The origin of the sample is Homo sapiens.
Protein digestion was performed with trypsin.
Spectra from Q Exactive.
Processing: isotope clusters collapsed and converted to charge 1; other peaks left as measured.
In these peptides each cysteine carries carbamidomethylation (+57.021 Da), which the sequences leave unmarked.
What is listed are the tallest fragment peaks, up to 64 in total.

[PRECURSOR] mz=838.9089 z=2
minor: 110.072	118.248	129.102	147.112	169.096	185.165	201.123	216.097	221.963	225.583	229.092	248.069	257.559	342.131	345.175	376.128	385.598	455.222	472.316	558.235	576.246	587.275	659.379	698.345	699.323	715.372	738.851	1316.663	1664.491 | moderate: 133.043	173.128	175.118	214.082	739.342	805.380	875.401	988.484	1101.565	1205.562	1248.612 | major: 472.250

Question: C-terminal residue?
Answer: R = arginine.

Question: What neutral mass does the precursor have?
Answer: M = (m/z − 1.00728) × 2 = 1675.803 Da.

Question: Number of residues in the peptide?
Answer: The peptide is 14 residues long.

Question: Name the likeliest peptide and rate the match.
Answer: SLCSQLLCKDPAER
Conf.: secure

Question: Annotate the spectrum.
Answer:
Imm-C(cam)	133.043
int. PA	169.096
a2	173.128
y1	175.118
b2	201.123
int. SQ	216.097
int. CS	248.069
int. CSQ	376.128
y4-NH3	455.222
y4	472.250
b5-H2O	558.235
b5	576.246
y5	587.275
y6-NH3	698.345
y6	715.372
y12²⁺	738.851
y7	875.401
y8	988.484
y9	1101.565
b10	1205.562
y11	1316.663